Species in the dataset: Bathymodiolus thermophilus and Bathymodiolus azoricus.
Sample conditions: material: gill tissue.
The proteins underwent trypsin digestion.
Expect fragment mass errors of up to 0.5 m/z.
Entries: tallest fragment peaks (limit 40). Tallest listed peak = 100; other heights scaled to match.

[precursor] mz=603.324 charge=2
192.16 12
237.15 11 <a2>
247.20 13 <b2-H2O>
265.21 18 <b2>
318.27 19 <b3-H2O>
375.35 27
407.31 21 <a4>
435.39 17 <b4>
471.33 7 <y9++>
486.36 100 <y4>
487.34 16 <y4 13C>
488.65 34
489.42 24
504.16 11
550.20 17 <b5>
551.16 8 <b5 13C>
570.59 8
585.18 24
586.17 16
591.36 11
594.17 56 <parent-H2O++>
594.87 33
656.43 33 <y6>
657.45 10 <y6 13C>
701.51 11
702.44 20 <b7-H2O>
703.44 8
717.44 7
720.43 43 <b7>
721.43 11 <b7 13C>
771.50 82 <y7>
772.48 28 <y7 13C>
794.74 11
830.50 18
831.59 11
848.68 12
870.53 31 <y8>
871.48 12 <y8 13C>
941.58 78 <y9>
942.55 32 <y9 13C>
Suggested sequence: YTAVDGIPELK, probability 99%
Molecular formula: C55H88N12O18; Bond coverage: 5 of 10; Neutral mass: 1204.633 Da; Residues the ladder does not order: Y1-T2, G6-I7, P8-K11